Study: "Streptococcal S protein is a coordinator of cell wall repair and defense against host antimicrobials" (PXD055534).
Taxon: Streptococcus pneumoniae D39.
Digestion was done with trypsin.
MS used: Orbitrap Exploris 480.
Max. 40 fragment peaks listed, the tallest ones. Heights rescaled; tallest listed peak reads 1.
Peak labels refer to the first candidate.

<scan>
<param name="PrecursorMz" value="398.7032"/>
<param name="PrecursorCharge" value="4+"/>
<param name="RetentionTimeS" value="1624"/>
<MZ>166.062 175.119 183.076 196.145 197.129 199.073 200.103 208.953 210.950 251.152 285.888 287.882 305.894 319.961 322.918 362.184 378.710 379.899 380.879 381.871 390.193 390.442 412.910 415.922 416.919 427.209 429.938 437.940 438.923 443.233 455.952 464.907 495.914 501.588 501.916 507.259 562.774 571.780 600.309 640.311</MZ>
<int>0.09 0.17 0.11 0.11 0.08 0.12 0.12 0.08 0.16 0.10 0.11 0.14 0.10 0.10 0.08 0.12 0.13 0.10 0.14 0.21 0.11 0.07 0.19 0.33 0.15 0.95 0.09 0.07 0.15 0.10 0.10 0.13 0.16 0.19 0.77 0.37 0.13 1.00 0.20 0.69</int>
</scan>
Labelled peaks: 175.12 y1, 600.31 y5, 378.71 y6++, 443.23 y7++, 507.26 y8++, 571.78 y9++, 640.31 y10++, 427.21 y10+++, 464.91 y11+++, 200.10 b2, 562.77 y9-H2O++, 183.08 b2-NH3, 251.15 int IH
Peptide matches:
* AQIHEQERPQAER (99%)
Elemental formula: C65H106N24O23 | Share of listed intensity explained: 51% | Bonds covered: 8 of 12 | Source protein: Protein translocase subunit SecA (secA, Q04J70) | Observed mass: 1590.784 Da | Order not fixed by the main ion series: A1-Q2, P9-E12